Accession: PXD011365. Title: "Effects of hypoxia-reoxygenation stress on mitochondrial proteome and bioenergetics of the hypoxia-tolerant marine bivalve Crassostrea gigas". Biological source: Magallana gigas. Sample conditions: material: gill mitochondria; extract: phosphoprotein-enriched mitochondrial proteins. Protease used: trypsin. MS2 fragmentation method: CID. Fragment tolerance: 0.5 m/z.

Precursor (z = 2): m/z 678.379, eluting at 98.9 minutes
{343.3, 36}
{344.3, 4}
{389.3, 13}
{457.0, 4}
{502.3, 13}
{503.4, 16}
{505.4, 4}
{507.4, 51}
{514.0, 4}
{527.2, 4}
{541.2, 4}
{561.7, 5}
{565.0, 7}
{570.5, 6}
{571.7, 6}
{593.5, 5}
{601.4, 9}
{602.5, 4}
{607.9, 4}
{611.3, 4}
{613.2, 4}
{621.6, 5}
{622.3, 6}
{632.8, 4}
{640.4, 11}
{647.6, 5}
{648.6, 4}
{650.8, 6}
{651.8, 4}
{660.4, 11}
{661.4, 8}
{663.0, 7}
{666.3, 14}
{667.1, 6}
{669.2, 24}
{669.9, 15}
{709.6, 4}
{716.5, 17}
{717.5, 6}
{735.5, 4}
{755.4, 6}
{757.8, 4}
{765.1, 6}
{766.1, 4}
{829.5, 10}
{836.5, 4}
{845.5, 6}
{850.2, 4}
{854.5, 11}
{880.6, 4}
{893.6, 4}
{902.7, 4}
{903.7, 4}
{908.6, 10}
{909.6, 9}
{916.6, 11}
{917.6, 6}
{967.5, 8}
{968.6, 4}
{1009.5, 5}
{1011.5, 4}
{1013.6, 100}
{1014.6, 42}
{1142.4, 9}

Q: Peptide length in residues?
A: The peptide is 13 residues long.

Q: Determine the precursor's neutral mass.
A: 1354.743 Da [(m/z − 1.00728) × 2].

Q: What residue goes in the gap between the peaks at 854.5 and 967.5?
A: The step is 113.0; leucine or isoleucine (L/I) has residue mass 113.1 and matches it.

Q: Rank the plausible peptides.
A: IGGDPSLDVITIR (0.99)

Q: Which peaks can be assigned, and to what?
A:
mz,ion
343.3,b4
389.3,y3
502.3,y4
507.4,y9^2
527.2,b6
601.4,y5
602.5,y5 13C
640.4,b7
669.2,parent-H2O^2
716.5,y6
717.5,y6 13C
755.4,b8
829.5,y7
836.5,b9-H2O
854.5,b9
916.6,y8
917.6,y8 13C
967.5,b10
968.6,b10 13C
1013.6,y9
1014.6,y9 13C